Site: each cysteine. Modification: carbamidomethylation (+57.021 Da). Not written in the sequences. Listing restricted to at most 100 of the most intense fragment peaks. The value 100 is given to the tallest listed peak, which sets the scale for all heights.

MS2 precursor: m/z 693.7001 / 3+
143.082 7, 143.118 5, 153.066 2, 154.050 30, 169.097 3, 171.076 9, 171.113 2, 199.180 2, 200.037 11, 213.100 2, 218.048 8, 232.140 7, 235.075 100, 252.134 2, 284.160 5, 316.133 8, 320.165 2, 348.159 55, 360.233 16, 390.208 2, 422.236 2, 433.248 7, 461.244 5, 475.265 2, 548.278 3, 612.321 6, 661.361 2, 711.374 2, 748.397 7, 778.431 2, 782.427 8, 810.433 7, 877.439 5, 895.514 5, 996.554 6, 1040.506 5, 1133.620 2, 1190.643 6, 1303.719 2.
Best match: SM(ox)IIPAM(ox)LGHTIAVHDGRK - 99%
Calculated monoisotopic mass: 2078.0765 Da
Error: +0.9 ppm
Share of listed intensity explained: 70%
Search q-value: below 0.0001
Measured neutral mass: 2078.078 Da
What each peak is: 143.118 internal-LG-CO; 169.097 internal-PA; 171.076 b2-CH4SO; 171.113 internal-LG; 235.075 b2; 284.160 b3-CH4SO; 316.133 internal-PAM(ox); 320.165 a3; 348.159 b3; 360.233 y3; 433.248 a4; 461.244 b4; 475.265 y4; 612.321 y5; 782.427 y7; 895.514 y8; 996.554 y9; 1133.620 y10; 1190.643 y11; 1303.719 y12

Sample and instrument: The analysed material came from Microbacterium sp. Sample details: strain: HG3. Protease used: trypsin. Note that the instrument was Q Exactive HF.